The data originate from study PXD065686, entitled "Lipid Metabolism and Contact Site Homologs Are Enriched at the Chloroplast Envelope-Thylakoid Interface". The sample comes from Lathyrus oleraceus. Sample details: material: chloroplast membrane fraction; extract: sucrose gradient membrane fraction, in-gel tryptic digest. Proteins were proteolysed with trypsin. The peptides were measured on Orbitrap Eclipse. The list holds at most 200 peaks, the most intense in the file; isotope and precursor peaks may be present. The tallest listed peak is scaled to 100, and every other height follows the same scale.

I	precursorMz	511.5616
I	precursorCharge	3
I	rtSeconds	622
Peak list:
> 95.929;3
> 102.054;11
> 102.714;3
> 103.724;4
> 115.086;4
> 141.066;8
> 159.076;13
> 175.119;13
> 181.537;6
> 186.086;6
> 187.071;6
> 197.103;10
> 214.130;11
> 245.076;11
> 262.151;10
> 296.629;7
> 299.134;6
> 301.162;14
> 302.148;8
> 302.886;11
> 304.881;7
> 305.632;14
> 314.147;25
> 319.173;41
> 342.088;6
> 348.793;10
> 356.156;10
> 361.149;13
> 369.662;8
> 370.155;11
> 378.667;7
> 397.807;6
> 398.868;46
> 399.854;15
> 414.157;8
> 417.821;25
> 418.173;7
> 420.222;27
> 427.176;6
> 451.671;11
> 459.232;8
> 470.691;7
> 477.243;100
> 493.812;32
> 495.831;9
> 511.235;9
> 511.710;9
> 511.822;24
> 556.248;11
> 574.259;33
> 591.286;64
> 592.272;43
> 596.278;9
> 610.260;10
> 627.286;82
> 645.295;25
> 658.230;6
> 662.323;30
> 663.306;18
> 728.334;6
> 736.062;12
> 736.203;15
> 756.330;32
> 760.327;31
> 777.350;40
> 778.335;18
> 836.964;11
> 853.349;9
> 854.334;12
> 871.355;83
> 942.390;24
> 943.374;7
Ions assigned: 175.119 [y1 +R] | 262.151 [y2 +S] | 319.173 [y3 +G] | 420.222 [y4 +T] | 477.243 [y5 +G] | 591.286 [y6 +N] | 662.323 [y7 +A] | 777.350 [y8 +D] | 214.130 [b2 +GR] | 301.162 [b3 +S] | 627.286 [b6 +PND] | 314.147 [b6^2] | 756.330 [b7 +E] | 378.667 [b7^2] | 871.355 [b8 +D] | 942.390 [b9 +A] | 302.148 [y3-NH3] | 459.232 [y5-H2O] | 574.259 [y6-NH3] | 645.295 [y7-NH3] | 760.327 [y8-NH3] | 197.103 [b2-NH3] | 610.260 [b6-NH3] | 305.632 [b6-NH3^2] | 369.662 [b7-H2O^2] | 370.155 [b7-NH3^2] | 853.349 [b8-H2O] | 854.334 [b8-NH3] | 427.176 [b8-H2O^2] | 728.334 [a7] | 141.066 [internal GT-H2O] | 159.076 [internal GT] | 186.086 [internal AN] | 187.071 [internal DA] | 245.076 [internal DE] | 299.134 [internal SPN] | 102.054 [Imm-E]
Possible sequences: {"GRSPNDEDANGTGSR": "confident"}
Modifications: none
Elemental formula: C57H93N23O27
Calculated monoisotopic mass: 1531.6611 Da
Precursor error: +1.2 ppm
Backbone bonds with an ion: 11 of 14
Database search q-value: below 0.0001
Protein match: Uncharacterized protein (KIW84_064789, A0A9D4WFA7)
Measured neutral mass: 1531.663 Da
Order taken from the database: G1-R2, P4-D6